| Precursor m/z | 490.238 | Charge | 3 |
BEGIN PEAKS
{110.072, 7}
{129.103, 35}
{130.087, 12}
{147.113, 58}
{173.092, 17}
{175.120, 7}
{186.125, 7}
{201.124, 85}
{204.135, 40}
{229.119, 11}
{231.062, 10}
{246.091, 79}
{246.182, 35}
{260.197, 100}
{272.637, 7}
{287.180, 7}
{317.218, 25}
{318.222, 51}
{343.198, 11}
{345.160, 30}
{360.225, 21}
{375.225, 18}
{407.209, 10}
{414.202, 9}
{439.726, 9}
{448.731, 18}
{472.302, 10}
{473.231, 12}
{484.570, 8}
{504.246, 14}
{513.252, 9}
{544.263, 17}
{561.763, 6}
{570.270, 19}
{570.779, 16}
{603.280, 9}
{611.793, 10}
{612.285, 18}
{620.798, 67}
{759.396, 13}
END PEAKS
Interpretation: DLTNEHSKHMTR
Assignment confidence: 0.99
Modified residues: none
Bonds covered: 8 of 11
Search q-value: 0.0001
Taxon: Methanococcus maripaludis
Order not fixed by the main ion series: D1-L2, S7-K8, M10-T11
Fragment matches:
BEGIN PEAKS
{110.072, 7} "imm H"
{129.103, 35} "?"
{130.087, 12} "?"
{147.113, 58} "?"
{173.092, 17} "?"
{175.120, 7} "y1"
{186.125, 7} "?"
{201.124, 85} "a2"
{204.135, 40} "?"
{229.119, 11} "b2"
{231.062, 10} "?"
{246.091, 79} "?"
{246.182, 35} "?"
{260.197, 100} "?"
{272.637, 7} "y4 2+"
{287.180, 7} "?"
{317.218, 25} "?"
{318.222, 51} "?"
{343.198, 11} "?"
{345.160, 30} "?"
{360.225, 21} "?"
{375.225, 18} "?"
{407.209, 10} "y3"
{414.202, 9} "y10 3+"
{439.726, 9} "y7-H2O 2+"
{448.731, 18} "y7 2+"
{472.302, 10} "?"
{473.231, 12} "?"
{484.570, 8} "?"
{504.246, 14} "y8-H2O 2+"
{513.252, 9} "y8 2+"
{544.263, 17} "y4"
{561.763, 6} "y9-NH3 2+"
{570.270, 19} "y9 2+"
{570.779, 16} "?"
{603.280, 9} "?"
{611.793, 10} "y10-H2O 2+"
{612.285, 18} "y10-NH3 2+"
{620.798, 67} "y10 2+"
{759.396, 13} "y6"
END PEAKS

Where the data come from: Species in the dataset: Nitratidesulfovibrio vulgaris str. Hildenborough and Methanococcus maripaludis S2. Recorded for this sample: treatment: monoculture; material: whole cells; medium: CCMA medium, anaerobic, 37 °C; time: stationary phase. Peptides were produced with trypsin as the protease. Measured on Orbitrap Exploris 480 (HCD).